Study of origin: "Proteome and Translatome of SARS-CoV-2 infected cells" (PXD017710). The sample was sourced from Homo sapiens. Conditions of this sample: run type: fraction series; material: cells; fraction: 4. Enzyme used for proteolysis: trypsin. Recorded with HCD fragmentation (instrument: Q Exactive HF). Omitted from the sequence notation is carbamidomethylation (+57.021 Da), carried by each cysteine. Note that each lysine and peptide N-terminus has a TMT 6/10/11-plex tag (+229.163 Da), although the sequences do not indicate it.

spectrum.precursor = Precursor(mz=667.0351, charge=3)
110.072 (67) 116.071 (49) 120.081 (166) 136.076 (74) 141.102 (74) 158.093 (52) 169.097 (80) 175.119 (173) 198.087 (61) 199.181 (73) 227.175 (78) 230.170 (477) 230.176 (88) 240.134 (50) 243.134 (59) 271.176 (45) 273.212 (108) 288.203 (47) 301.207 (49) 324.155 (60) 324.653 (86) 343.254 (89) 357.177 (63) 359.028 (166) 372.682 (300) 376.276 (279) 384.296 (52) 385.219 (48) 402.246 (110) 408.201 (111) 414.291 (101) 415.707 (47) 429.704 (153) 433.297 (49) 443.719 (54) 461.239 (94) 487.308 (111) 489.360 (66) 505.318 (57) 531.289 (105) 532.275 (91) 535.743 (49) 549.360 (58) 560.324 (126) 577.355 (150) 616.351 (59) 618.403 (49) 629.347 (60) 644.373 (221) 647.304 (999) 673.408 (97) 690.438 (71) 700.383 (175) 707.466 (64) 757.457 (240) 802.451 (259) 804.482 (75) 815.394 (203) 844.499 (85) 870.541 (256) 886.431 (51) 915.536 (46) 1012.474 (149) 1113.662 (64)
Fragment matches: b4 (647.304), cleaved tag (230.170), y7 (870.541), y6 (757.457), y5 (644.373), b6 (815.394), y1 (175.119), b9-H2O (1012.474), y3 (402.246), a1 (273.212), y4 (531.289), b2 (461.239), b3 (532.275), y10 (1113.662), int. LEN (357.177), y1-NH3 (158.093), b7 (886.431), int. PAA (240.134), b1 (301.207), y3-NH3 (385.219), y2 (288.203), y2-NH3 (271.176)
Proposed peptides:
- ACAN[+0.9840]PAAGSVILLENLR: very high
Modifications: deamidation on N4
Formula: C83[13C]4H148N23[15N]O27S
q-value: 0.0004
Protein match: Phosphoglycerate kinase 1 (PGK1, P00558)
Position in protein: 107-123
Protein's organism: Homo sapiens
Order not shown by the fragments: P5-A6, G8-V10